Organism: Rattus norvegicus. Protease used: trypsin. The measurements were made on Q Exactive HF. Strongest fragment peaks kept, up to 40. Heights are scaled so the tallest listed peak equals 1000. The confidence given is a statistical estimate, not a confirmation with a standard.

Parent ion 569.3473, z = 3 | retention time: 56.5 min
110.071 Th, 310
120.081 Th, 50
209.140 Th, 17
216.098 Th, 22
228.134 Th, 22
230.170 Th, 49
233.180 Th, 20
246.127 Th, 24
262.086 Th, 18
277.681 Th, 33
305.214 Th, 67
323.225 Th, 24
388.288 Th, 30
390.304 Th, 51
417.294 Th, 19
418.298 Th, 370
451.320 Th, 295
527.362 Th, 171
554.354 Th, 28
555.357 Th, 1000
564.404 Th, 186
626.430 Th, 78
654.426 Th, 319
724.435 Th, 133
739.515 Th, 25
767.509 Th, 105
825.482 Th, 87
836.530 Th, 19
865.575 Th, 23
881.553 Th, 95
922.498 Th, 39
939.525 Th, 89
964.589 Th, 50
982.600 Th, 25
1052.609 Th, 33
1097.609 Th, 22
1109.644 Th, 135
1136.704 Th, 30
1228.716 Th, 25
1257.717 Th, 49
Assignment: (tmtpro)-LHVLNTC(cam)LK(tmtpro)
How sure: 99%
PTMs: a TMTpro tag on the N-terminus, carbamidomethylation on C7 and a TMTpro tag on K9; Formula: C64[13C]14H134N16[15N]4O19S; Theoretical neutral mass: 1705.0206 Da; Error: -0.3 ppm; Share of listed intensity explained: 86%; Cleavages seen: 8 of 8; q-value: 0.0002; Protein match: FAST kinase domain-containing protein 2, mitochondrial (Fastkd2, Q5M7V7); Location: 516-524; Observed mass: 1705.020 Da
Peaks accounted for:
m/z 110.071: Imm-H
m/z 216.098: int NT
m/z 228.134: int LN
m/z 262.086: int TC(cam)
m/z 305.214: whole tag
m/z 390.304: a1
m/z 418.298: b1
m/z 451.320: y1
m/z 527.362: a2
m/z 555.357: b2
m/z 564.404: y2
m/z 626.430: a3
m/z 654.426: b3
m/z 724.435: y3
m/z 739.515: a4
m/z 767.509: b4
m/z 825.482: y4
m/z 881.553: b5
m/z 922.498: y5-NH3
m/z 939.525: y5
m/z 964.589: b6-H2O
m/z 982.600: b6
m/z 1052.609: y6